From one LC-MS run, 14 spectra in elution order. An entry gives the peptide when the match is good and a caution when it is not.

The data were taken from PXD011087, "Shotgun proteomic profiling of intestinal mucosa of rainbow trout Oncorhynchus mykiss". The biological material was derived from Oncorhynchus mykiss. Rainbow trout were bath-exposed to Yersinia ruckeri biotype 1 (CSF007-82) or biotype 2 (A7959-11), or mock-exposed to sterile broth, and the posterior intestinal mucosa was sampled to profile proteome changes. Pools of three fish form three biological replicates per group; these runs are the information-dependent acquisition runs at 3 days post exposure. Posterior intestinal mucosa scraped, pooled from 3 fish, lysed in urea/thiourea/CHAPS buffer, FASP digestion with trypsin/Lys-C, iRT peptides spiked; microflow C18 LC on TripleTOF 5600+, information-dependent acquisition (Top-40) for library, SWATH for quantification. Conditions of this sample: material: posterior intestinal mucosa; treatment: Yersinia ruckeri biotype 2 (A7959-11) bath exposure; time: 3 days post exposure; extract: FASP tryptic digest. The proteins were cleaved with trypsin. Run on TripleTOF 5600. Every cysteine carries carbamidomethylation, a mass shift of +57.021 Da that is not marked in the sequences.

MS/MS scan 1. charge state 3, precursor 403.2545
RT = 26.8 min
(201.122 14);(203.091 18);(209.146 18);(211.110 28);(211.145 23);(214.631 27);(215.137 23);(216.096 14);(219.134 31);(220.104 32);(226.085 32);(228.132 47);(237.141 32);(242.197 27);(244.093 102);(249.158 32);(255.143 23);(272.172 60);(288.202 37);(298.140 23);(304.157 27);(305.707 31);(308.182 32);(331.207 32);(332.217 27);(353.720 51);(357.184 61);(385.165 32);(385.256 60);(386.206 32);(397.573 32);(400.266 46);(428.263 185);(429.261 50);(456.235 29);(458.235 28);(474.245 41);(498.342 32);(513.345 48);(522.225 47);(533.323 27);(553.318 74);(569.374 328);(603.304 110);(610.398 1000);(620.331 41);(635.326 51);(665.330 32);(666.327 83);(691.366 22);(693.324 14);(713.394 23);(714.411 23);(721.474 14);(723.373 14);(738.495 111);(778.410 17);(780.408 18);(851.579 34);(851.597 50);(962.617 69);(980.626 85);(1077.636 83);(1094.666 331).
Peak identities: y2 +PR 272.17 | y3 +K 400.27 | y4 +L 513.35 | y5 +P 610.40 | y5^2 305.71 | y6 +K 738.50 | y7 +L 851.58 | y8 +E 980.63 | y9 +N 1094.67 | b2 +IN 228.13 | y2-NH3 255.14 | y6-NH3 721.47 | y8-H2O 962.62 | y9-NH3 1077.64 | b2-NH3 211.11 | parent-NH3^3 397.57 | int PL 211.15 | int NE-CO 216.10 | int NE 244.09
Best match: INELKPLKPR [low, 60%] or INELKPIKPR [very low, 35%]
Observed mass: 1206.742 Da

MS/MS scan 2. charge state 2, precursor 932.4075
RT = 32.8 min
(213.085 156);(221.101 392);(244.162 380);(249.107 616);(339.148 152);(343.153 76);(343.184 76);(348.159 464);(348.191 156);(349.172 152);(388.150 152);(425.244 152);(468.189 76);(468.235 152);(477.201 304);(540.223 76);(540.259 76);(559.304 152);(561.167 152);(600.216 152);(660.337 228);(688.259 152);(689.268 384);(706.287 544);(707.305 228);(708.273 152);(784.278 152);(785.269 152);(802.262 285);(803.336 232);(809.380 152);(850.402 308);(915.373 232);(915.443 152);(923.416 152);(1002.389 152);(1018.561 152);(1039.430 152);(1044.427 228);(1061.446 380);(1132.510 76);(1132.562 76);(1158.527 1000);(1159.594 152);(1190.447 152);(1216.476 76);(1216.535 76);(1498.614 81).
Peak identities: y2 +PK 244.16 | y5 +SDI 559.30 | y11 1158.53 | b4 477.20 | b6 +ND 706.29 | b7 +P 803.34 | b10 +GSN 1061.45 | y14-H2O 1498.61 | b6-H2O 688.26 | a2 221.10 | parent-H2O^2 923.42
Best match: (-17.03)-QHVENDPGSNEDSDIPK [fairly high, 90%]
Mods: cyclisation to pyroglutamate on the N-terminus | Explained intensity: 37% | Backbone bonds with an ion: 6 of 16 | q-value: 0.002 | Observed mass: 1862.800 Da

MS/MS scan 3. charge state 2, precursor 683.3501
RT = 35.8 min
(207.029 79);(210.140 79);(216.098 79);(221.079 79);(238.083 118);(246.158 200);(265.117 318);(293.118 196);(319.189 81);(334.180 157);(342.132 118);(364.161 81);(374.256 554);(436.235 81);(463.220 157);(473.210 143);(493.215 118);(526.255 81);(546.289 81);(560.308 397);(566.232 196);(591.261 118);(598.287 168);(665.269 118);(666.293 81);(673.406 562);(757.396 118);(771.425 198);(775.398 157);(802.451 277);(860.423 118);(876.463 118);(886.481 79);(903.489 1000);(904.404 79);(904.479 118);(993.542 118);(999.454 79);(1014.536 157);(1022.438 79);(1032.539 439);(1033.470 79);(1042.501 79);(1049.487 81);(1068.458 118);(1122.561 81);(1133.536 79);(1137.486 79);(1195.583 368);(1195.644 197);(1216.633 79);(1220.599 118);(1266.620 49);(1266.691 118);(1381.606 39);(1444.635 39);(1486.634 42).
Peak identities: y3 +ARK 374.26 | y5 +AD 560.31 | y6 +L 673.41 | y7 +E 802.45 | y8 +T 903.49 | y9 +E 1032.54 | y10 +Y 1195.58 | y11 +A 1266.62 | b3 +VAY 334.18 | b4 +E 463.22 | y8-NH3 886.48 | y9-H2O 1014.54
Best match: VAYETELADARK [high, 99%]
Mods: none | Explained intensity: 46% | Backbone bonds with an ion: 8 of 11 | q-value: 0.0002 | Observed mass: 1364.686 Da

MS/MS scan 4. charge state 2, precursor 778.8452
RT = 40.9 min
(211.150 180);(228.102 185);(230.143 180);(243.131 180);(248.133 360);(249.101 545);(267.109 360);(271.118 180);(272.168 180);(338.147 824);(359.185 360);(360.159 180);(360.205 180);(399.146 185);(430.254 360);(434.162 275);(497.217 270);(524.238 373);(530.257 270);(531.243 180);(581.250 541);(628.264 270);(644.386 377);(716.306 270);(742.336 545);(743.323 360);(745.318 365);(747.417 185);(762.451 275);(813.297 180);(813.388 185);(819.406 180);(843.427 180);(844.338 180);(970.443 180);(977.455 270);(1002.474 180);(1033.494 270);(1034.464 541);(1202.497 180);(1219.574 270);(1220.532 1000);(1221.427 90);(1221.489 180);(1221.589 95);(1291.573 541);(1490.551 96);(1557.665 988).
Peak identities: y5 530.26 | y7 +PD 742.34 | y8 +A 813.39 | b2 +(+42.01)-SH 267.11 | b3 +A 338.15 | b5 +WG 581.25 | y6-NH3 628.26 | y11-NH3 1202.50 | b2-H2O 249.10
Best match: (+42.01)-SHAWGYAPDNGPDK [fairly high, 90%]
Mods: acetylation on the N-terminus | Explained intensity: 25% | Backbone bonds with an ion: 6 of 13 | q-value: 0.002 | Observed mass: 1555.676 Da

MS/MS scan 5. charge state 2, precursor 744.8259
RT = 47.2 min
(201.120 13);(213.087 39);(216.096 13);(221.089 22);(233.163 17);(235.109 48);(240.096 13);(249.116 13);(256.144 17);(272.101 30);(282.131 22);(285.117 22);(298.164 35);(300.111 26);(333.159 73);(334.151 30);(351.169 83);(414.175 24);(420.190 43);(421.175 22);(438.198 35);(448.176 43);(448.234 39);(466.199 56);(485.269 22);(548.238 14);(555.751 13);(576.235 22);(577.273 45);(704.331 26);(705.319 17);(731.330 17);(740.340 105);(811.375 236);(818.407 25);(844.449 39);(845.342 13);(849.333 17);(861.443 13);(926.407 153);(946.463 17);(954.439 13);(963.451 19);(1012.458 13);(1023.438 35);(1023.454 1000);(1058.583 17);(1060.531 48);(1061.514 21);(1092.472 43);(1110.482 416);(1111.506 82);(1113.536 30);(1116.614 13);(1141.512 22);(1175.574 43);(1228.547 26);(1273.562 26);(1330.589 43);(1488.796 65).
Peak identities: y3 +WSR 448.23 | y4 +E 577.27 | y5 +Y 740.34 | y6 +A 811.38 | y7 +D 926.41 | y8 +P 1023.45 | y9 +S 1110.48 | y9^2 555.75 | y10 +Y 1273.56 | y11 +G 1330.59 | b3 +GTG 216.10 | b5 +YS 466.20 | y9-H2O 1092.47 | b5-H2O 448.18 | a5 438.20 | int PD 213.09 | int AY 235.11 | int PDAYE 576.24
Best match: GTGYSPDAYEWSR [high, 99%]
Mods: none | Explained intensity: 67% | Backbone bonds with an ion: 9 of 12 | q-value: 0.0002 | Observed mass: 1487.637 Da

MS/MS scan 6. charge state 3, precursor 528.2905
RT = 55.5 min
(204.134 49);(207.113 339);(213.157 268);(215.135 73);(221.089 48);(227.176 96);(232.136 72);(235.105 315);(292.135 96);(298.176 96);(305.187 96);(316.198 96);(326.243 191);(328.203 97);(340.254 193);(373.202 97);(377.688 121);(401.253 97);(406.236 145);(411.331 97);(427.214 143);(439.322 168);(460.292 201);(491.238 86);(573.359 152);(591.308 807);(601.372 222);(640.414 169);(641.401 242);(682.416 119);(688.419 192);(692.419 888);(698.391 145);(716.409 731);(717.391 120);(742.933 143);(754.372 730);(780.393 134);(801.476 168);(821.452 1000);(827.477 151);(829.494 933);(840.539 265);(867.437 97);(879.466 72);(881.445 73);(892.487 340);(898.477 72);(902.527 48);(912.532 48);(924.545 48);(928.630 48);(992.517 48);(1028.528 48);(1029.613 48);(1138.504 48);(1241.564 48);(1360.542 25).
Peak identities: y2 +GK 204.13 | y6 591.31 | y7 +Y 754.37 | y7^2 377.69 | b6 716.41 | b7 +L 829.49 | b6-H2O 698.39
Best match: LRELFGLYGQTTGK [fairly high, 90%]
Mods: none | Explained intensity: 30% | Backbone bonds with an ion: 4 of 13 | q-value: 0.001 | Observed mass: 1581.850 Da

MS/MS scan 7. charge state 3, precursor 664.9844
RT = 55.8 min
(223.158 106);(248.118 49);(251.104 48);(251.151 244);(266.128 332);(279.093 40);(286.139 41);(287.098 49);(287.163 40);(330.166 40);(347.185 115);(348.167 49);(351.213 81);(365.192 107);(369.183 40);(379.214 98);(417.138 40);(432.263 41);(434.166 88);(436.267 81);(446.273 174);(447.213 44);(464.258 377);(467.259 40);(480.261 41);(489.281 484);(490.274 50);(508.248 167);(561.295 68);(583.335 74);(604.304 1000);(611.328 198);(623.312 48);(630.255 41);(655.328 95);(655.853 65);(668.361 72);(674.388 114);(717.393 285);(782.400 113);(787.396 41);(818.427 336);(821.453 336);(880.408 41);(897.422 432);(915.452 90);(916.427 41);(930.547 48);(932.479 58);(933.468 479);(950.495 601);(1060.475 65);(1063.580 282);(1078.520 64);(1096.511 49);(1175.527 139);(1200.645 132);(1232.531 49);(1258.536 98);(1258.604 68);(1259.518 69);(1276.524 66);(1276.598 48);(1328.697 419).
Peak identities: y4 432.26 | y5 +G 489.28 | y6 +D 604.30 | y7 +I 717.39 | y8 +T 818.43 | y9 +D 933.47 | y10 +Y 1096.51 | b2 +HL 251.15 | b3 +N 365.19 | b4 +V 464.26 | b5 +F 611.33 | b6 +G 668.36 | b7 +N 782.40 | b8 +D 897.42 | b9 +Y 1060.48 | b10 +D 1175.53 | y9-H2O 915.45 | y9-NH3 916.43 | y10-H2O 1078.52 | b3-H2O 347.19 | b3-NH3 348.17 | b8-NH3 880.41 | b11-H2O 1258.54 | b11-NH3 1259.52 | a2 223.16 | a4 436.27 | a5 583.34 | int IDG 286.14 | int GND 287.10 | int DTI 330.17 | int FGND 434.17
Best match: HLNVFGNDYDTIDGTGVR [high, 99%]
Mods: none | Explained intensity: 59% | Backbone bonds with an ion: 13 of 17 | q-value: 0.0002 | Observed mass: 1991.931 Da

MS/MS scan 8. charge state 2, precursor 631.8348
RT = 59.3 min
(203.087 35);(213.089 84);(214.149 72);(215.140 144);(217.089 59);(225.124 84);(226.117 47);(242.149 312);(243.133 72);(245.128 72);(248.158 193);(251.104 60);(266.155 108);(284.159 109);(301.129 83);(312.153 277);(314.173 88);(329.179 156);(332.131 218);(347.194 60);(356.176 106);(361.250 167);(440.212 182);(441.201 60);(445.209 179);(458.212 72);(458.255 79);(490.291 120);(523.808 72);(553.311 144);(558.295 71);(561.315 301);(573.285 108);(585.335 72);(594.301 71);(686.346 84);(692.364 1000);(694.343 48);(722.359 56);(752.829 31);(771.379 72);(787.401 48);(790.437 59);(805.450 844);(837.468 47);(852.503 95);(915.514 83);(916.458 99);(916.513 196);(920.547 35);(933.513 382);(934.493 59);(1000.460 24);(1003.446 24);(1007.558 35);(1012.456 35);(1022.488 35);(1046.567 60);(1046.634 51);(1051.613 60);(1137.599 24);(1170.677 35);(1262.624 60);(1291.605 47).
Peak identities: y2 +TK 248.16 | y3 +I 361.25 | y4 +E 490.29 | y5 +A 561.32 | y6 +M 692.36 | y7 +I 805.45 | y8 +Q 933.51 | y9^2 +L 523.81 | y8-H2O 915.51 | y8-H2O^2 458.26 | b3-H2O 312.15 | b4-H2O 440.21 | b4-NH3 441.20 | int MA 203.09 | int IT 215.14 | int EI-H2O 225.12 | int LQ 242.15 | int EI 243.13 | int AEI 314.17 | int MAE 332.13
Best match: ESLQIMAEITK [high, 99%]
Mods: none | Explained intensity: 60% | Backbone bonds with an ion: 8 of 10 | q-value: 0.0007 | Observed mass: 1261.655 Da

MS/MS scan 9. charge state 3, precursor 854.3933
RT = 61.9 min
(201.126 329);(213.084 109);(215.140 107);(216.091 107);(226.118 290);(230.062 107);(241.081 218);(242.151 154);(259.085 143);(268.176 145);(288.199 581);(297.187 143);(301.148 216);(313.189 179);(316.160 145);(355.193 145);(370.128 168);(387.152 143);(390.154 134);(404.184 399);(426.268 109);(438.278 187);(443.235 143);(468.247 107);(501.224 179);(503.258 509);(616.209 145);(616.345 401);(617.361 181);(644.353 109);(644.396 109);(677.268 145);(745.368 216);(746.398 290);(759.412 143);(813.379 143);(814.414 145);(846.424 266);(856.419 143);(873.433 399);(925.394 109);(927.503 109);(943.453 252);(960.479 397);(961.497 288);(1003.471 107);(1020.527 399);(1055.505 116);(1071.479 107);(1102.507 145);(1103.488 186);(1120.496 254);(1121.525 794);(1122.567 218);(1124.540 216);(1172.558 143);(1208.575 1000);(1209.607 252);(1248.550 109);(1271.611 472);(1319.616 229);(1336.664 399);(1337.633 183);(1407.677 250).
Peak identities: y3 +NDR 404.18 | y4 +V 503.26 | y5 +L 616.35 | y6 +E 745.37 | y7 +T 846.42 | y8 +N 960.48 | y9 +C 1120.50 | y10 +Q 1248.55 | b3 +IAQ 313.19 | b4 +L 426.27 | b7 +EEE 813.38 | b9 +LE 1055.51 | y3-NH3 387.15 | y8-NH3 943.45 | y9-H2O 1102.51 | y9-NH3 1103.49
Best match: IAQLEEELEEEQCNTELVNDR [high, 99%]
Mods: only the fixed ones | Explained intensity: 26% | Backbone bonds with an ion: 12 of 20 | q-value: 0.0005 | Observed mass: 2560.158 Da

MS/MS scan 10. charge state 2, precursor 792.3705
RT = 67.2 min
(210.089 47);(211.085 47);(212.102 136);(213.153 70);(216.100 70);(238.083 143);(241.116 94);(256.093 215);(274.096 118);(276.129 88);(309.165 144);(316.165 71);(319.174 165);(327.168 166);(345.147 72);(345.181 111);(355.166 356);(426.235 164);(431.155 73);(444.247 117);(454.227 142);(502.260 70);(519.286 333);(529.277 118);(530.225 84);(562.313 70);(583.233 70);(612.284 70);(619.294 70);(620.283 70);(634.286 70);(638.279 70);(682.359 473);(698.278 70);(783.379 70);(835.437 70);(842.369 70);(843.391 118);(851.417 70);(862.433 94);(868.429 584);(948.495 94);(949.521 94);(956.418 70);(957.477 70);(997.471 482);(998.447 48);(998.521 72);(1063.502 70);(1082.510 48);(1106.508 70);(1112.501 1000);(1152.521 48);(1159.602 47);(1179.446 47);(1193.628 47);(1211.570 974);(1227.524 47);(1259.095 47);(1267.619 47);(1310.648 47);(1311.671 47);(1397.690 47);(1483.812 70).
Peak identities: y3 +SGR 319.17 | y5 +SL 519.29 | y6 +Y 682.36 | y7 +W 868.43 | y8 +E 997.47 | y9 +D 1112.50 | y10 +V 1211.57 | y11 +V 1310.65 | y12 +S 1397.69 | y5-NH3 502.26 | y7-NH3 851.42 | b3-H2O 256.09 | b4-H2O 355.17 | b5-H2O 454.23 | parent-H2O^2 783.38 | int DEW 431.16 | int VDEW 530.23
Best match: EGSVVDEWYSLSGR [high, 99%]
Mods: none | Explained intensity: 58% | Backbone bonds with an ion: 9 of 13 | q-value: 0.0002 | Observed mass: 1582.726 Da

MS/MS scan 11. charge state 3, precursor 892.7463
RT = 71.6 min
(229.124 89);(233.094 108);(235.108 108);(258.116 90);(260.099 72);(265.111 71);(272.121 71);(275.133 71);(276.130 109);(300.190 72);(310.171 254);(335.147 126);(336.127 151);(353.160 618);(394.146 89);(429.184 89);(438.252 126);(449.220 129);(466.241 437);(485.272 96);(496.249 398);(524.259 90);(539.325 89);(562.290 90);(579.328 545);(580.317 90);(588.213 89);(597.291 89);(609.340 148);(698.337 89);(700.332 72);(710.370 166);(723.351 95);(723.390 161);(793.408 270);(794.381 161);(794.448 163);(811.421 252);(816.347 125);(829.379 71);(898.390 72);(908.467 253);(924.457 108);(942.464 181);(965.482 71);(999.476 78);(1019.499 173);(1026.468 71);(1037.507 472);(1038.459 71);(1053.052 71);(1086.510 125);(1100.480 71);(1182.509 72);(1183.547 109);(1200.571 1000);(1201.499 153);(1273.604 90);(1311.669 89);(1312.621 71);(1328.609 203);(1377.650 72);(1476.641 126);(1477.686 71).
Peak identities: y2 +YK 310.17 | y3 +W 496.25 | y4 +L 609.34 | y5 +N 723.39 | y7 +NA 908.47 | y8 +E 1037.51 | y9 +Y 1200.57 | y10 +Q 1328.61 | b3 +TNH 353.16 | b4 +I 466.24 | b5 +I 579.33 | b6 +M 710.37 | b7 +T 811.42 | b8 +M 942.46 | b9 +G 999.48 | b10 +S 1086.51 | b13 +DFQ 1476.64 | y8-H2O 1019.50 | y9-NH3 1183.55 | b3-H2O 335.15 | b3-NH3 336.13 | b4-NH3 449.22 | b5-NH3 562.29 | b7-H2O 793.41 | b7-NH3 794.38 | b8-H2O 924.46
Best match: TNHIIMTMGSDFQYENANLWYK [high, 99%]
Mods: none | Explained intensity: 67% | Backbone bonds with an ion: 16 of 21 | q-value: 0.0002 | Observed mass: 2675.217 Da

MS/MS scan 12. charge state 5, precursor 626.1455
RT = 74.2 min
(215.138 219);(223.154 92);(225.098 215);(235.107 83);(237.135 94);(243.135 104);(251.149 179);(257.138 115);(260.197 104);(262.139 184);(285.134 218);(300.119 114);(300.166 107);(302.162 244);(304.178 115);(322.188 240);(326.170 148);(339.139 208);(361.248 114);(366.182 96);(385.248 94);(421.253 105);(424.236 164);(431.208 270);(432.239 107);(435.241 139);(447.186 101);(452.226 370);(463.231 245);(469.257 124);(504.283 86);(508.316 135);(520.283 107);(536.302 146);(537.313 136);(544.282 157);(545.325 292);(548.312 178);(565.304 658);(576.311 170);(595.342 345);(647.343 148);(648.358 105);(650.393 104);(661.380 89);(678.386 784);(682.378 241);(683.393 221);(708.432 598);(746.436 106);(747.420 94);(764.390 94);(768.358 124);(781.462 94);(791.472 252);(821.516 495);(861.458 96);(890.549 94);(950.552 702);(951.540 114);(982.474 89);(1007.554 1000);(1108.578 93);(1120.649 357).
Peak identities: y2 +DK 262.14 | y4 +AV 432.24 | y5 +I 545.33 | y6 +H 682.38 | y7 +V 781.46 | y9 +PE 1007.55 | y9^2 504.28 | y10 +T 1108.58 | b5 565.30 | b6 +I 678.39 | b7 +L 791.47 | b8 +V 890.55 | b23^3 861.46 | b6-NH3 661.38 | a5 537.31 | a6 650.39 | int PSD 300.12 | int AIH 322.19 | int PEV 326.17 | int SHN 339.14 | int VHIA 421.25 | int FPSD 447.19 | int PEVHI 576.31 | int PEVHIA 647.34
Best match: ILSHNILVTLAIHFPSDFTPEVHIAVDK [fairly high, 90%]
Mods: none | Explained intensity: 42% | Backbone bonds with an ion: 11 of 27 | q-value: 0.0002 | Observed mass: 3125.691 Da

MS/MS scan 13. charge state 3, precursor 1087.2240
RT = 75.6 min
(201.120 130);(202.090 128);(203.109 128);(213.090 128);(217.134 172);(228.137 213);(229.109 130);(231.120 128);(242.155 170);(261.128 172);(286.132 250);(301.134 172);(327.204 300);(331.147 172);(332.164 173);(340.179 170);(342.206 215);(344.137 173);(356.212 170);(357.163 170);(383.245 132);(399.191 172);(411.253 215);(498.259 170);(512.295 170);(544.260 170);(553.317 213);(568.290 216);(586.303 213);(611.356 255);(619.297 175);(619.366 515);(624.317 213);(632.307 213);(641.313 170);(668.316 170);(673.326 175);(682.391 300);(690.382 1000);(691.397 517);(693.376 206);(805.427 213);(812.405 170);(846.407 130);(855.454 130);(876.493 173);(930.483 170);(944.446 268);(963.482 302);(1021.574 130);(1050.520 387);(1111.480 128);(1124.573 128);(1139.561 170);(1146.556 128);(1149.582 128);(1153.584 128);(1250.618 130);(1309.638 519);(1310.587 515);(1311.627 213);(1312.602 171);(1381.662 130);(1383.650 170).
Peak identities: y5 619.37 | y6 +A 690.38 | y7 +D 805.43 | y9 +SA 963.48 | y10 +S 1050.52 | y12 +MQ 1309.64 | b4 327.20 | b8 611.36 | b9 +A 682.39 | b12 +PEL 1021.57 | int GVA 228.14 | int APY 332.16 | int ELV 342.21
Best match: AALAAGGVAPELVNSVIFGNVMQSSADAPYIAR [fairly high, 90%]
Mods: none | Explained intensity: 33% | Backbone bonds with an ion: 10 of 32 | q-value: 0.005 | Observed mass: 3258.650 Da

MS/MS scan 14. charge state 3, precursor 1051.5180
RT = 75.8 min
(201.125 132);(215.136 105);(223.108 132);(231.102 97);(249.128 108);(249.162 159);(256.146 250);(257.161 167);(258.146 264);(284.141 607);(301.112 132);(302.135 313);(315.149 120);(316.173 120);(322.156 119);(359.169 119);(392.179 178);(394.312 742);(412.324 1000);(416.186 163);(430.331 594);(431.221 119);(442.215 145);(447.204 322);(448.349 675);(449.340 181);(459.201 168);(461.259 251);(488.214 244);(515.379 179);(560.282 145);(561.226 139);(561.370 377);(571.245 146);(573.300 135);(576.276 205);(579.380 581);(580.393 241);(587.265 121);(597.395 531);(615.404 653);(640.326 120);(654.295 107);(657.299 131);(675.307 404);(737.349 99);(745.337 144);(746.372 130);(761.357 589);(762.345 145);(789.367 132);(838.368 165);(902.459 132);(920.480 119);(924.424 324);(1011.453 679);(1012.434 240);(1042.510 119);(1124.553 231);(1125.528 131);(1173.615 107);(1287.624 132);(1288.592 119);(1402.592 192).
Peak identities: y3 +WQK 461.26 | y4 +D 576.28 | y6 +GQ 761.36 | y7 +Y 924.42 | y8 +S 1011.45 | y9 +I 1124.55 | y10 +Y 1287.62 | b2 +VT 201.13 | b9 920.48 | y2-H2O 257.16 | y2-NH3 258.15 | b8-H2O 789.37 | b9-H2O 902.46 | b12-H2O 1173.62 | int TEA 302.14 | int SAPW 442.22 | int PWY 447.20
Best match: VTEAGFTTILSAPWYLDYISYGQDWQK [fairly high, 90%]
Mods: none | Explained intensity: 27% | Backbone bonds with an ion: 9 of 26 | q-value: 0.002 | Observed mass: 3151.532 Da